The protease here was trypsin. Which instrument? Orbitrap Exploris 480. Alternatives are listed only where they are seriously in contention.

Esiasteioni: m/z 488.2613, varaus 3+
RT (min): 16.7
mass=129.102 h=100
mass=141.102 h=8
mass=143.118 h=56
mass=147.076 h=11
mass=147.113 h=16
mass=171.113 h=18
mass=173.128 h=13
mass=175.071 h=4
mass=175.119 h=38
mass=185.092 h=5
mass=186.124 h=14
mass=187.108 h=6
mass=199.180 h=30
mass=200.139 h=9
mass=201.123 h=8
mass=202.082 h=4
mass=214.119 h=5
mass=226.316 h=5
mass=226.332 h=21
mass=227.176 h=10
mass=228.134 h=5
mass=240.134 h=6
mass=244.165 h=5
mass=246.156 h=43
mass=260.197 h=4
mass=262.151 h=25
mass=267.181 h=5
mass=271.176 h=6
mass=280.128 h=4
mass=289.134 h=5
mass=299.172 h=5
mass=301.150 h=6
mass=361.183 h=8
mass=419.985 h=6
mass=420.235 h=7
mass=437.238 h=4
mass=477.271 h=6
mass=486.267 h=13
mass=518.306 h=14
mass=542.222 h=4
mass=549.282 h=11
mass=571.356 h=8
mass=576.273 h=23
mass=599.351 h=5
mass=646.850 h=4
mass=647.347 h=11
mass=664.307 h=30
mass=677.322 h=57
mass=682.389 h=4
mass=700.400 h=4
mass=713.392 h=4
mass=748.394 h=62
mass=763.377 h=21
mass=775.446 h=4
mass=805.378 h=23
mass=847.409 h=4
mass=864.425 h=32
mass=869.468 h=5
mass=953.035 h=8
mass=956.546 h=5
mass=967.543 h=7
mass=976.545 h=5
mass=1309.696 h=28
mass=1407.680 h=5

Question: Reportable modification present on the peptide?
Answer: Reportable modification: yes; carbamidomethylation on C11.

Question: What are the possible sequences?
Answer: GKVNSITVDNC(+57.02)KK (confidence 0.99)

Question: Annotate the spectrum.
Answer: 129.10 -> y1-18 | 147.11 -> y1 | 186.12 -> b2 | 267.18 -> b3-18 | 486.27 -> b5 | 549.28 -> y4 | 571.36 -> a6 | 599.35 -> b6 | 664.31 -> y5 | 682.39 -> b7-18 | 700.40 -> b7 | 763.38 -> y6 | 864.43 -> y7